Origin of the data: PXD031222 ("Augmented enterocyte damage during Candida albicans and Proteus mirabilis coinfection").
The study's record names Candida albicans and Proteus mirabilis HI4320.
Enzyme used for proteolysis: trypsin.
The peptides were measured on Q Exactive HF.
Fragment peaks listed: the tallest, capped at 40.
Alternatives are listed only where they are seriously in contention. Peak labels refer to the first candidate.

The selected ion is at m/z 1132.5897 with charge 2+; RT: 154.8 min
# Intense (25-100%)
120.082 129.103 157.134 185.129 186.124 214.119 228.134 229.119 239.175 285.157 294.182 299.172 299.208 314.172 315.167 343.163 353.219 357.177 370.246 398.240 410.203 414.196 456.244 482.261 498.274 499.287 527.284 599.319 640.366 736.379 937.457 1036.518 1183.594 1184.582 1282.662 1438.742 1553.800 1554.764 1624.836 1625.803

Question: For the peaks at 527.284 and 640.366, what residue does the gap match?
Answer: The spacing of 113.082 matches leucine or isoleucine (L/I), whose residue mass is 113.084.

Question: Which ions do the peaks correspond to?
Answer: Imm-F at 120.082 | y1-H2O at 129.103 | a2 at 157.134 | b2 at 185.129 | int. GGV at 214.119 | int. LGG at 228.134 | int. VE at 229.119 | y2 at 294.182 | b4 at 299.172 | int. ELA at 314.172 | int. GGVE at 343.163 | int. LADG at 357.177 | a5 at 370.246 | b5 at 398.240 | y4 at 498.274 | a6 at 499.287 | b6 at 527.284 | y5 at 599.319 | b7 at 640.366 | y6 at 736.379 | y8 at 937.457 | y9 at 1036.518 | y10 at 1183.594 | y11 at 1282.662 | y13 at 1438.742 | y15 at 1624.836

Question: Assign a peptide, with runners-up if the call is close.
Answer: ALGGVELADGVVFVSNHTGFFK
Probability: 99%

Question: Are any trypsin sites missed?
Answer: No, none.

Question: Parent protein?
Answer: Plasmid-related membrane protein (PMI2454, B4EWS1, Proteus mirabilis), residues 283 to 304.

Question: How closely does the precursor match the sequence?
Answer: The calculated value is m/z 1132.5891, and the resulting error is +0.5 ppm.

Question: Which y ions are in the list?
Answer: y2, y4, y5, y6, y8, y9, y10, y11, y13 and y15.